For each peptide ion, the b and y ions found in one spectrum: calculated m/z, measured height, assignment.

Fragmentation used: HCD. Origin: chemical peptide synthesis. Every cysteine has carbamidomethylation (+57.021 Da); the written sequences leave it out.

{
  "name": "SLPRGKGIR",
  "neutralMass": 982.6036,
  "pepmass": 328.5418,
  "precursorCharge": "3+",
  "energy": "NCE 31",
  "peak_list": [[175.12, 9, "y1"], [201.12, 3, "b2"], [343.72, 2, "y6++"], [345.22, 3, "y3"], [392.25, 100, "y7++"], [448.79, 3, "y8++"], [530.34, 6, "y5"]]
}

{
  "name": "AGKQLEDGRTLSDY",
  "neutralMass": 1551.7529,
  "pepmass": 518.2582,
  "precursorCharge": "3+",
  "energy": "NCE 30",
  "peak_list": [[129.07, 7, "b2"], [182.08, 80, "y1"], [257.16, 12, "b3"], [297.11, 25, "y2"], [314.18, 6, "b6++"], [371.69, 3, "b7++"], [385.22, 19, "b4"], [478.25, 4, "b9++"], [498.30, 17, "b5"], [528.78, 10, "b10++"], [585.32, 19, "b11++"], [627.35, 7, "b6"], [628.83, 15, "b12++"], [686.35, 100, "b13++"], [741.37, 5, "y13++"], [742.37, 8, "b7"], [811.39, 6, "y7"], [926.42, 15, "y8"]]
}

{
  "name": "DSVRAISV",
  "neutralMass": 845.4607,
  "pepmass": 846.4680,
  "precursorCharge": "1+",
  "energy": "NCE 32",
  "peak_list": [[203.07, 6, "b2"], [205.12, 6, "y2"], [302.13, 6, "b3"], [458.24, 28, "b4"], [529.27, 9, "b5"], [545.34, 4, "y5"], [642.36, 9, "b6"], [731.44, 100, "y7"]]
}

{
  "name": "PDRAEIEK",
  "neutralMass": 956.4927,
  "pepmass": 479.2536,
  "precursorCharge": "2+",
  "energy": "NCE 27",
  "peak_list": [[147.11, 56, "y1"], [213.09, 3, "b2"], [276.16, 15, "y2"], [341.68, 8, "b6++"], [369.19, 2, "b3"], [373.21, 38, "y6++"], [389.24, 13, "y3"], [406.20, 25, "b7++"], [430.73, 2, "y7++"], [569.27, 35, "b5"], [682.35, 43, "b6"], [811.39, 100, "b7"], [860.45, 4, "y7"]]
}

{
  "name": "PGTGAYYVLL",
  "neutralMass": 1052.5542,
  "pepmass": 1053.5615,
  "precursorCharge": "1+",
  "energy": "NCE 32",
  "peak_list": [[155.08, 10, "b2"], [256.13, 19, "b3"], [384.19, 60, "b5"], [547.25, 90, "b6"], [710.31, 100, "b7"], [809.38, 63, "b8"], [922.47, 27, "b9"]]
}